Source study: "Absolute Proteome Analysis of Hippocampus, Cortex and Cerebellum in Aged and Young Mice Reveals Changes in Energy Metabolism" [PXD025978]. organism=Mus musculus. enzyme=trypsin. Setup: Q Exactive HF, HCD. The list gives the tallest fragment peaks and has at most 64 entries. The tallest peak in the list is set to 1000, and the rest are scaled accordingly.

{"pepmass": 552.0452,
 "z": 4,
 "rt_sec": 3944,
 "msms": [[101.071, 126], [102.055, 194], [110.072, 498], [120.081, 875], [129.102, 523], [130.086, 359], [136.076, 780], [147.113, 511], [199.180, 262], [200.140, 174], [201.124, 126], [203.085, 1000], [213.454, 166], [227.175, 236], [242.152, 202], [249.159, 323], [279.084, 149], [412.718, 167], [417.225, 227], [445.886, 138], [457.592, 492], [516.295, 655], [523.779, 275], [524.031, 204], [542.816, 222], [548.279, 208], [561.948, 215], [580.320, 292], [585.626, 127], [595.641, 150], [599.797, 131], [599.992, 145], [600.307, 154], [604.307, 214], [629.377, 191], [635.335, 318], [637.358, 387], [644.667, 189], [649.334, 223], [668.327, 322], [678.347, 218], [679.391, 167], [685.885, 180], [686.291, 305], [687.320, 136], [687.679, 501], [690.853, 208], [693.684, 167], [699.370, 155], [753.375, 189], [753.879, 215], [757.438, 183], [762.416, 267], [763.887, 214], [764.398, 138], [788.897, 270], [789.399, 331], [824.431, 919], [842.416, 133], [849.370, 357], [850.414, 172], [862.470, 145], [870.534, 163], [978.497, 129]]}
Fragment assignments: y1 +K at 147.11 | y4 +NRY at 580.32 | y5 +V at 679.39 | y9(2+) at 599.80 | y10(2+) +H at 668.33 | y10(3+) at 445.89 | y12(2+) +GL at 753.38 | y13(2+) +A at 788.90 | b3 +RPY at 417.23 | b4 +V at 516.30 | b5 +I at 629.38 | b7 +AG at 757.44 | b11(2+) at 635.34 | b12(2+) +Q at 699.37 | b13(2+) +E at 763.89 | y1-H2O at 129.10 | y1-NH3 at 130.09 | b12-NH3(2+) at 690.85 | int. IAG at 242.15 | Q immonium at 101.07 | E immonium at 102.06 | H immonium at 110.07 | F immonium at 120.08 | Y immonium at 136.08 | y12(2+) iso1 at 753.88 | y13(2+) iso1 at 789.40
What it could be:
1. RPYVIAGLHFDQEVNRYK, probability 99%
PTMs: none
Chemical formula: C101H153N29O27
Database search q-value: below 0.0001
Observed mass: 2204.152 Da
Order taken from the database: R1-Y3, F10-D11, N15-Y17